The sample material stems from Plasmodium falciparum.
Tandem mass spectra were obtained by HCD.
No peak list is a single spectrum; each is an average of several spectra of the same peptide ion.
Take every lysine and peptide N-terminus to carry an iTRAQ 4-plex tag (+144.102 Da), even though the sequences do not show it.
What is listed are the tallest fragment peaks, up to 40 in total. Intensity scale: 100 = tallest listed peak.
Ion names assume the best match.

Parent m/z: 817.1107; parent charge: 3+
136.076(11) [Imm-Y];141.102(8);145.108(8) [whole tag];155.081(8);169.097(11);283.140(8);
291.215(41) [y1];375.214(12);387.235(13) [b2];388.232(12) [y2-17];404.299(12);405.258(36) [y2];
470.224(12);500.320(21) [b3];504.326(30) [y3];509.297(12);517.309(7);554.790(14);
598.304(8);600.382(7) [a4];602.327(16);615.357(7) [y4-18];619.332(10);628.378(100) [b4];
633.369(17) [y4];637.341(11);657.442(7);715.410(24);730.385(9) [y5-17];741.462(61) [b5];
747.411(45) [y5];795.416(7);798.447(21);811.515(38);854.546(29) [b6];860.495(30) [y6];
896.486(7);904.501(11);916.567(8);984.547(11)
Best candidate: EILQIIQESNNYINEVNK
How sure: near certain
Modified residues: only the fixed ones; Monoisotopic mass: 2448.3104 Da; Stretches of unproven order: E1-I2, Q7-Y12